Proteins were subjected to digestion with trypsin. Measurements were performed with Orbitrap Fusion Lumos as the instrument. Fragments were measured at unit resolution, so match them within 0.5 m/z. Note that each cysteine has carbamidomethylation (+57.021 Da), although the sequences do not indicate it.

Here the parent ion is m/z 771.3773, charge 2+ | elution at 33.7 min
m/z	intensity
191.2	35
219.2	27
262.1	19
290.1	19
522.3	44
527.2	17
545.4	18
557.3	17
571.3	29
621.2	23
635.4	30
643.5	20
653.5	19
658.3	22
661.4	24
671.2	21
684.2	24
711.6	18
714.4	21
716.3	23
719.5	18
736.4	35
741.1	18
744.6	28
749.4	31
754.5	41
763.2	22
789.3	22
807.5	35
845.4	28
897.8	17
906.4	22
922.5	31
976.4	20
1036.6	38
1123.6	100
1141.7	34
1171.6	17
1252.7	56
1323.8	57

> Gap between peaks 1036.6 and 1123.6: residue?
The observed gap, 87.0, agrees with the residue mass of serine (S), 87.0.

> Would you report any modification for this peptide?
None to report.

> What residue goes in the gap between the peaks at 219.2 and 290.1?
The two peaks differ by 70.9; this matches alanine (A), residue mass 71.0.

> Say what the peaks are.
y4+ = 522.3; y5+ +I = 635.4; y6+ +T = 736.4; y7+ +A = 807.5; y8+ +D = 922.5; y9+ +N = 1036.6; y10+ +S = 1123.6; y11+ +E = 1252.7; y12+ +A = 1323.8; b2+ +FA = 219.2; b3+ +A = 290.1; y6-NH3+ = 719.5; y12-H2O++ = 653.5; b8-NH3+ = 789.3; a2+ = 191.2; y2+ or a3+ = 262.1; p-NH3++ = 763.2

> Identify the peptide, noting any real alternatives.
FAAESNDATIFLDK [confident]

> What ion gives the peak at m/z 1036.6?
At m/z 1036.6 the ion is y9+, which denotes the last 9 residues (NDATIFLDK), charge 1+.

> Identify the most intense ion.
That's y10+ at m/z 1123.6, in other words the last 10 residues (SNDATIFLDK), charge 1+.

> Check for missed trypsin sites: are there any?
Missed cleavages: none.

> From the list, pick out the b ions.
b2 and b3.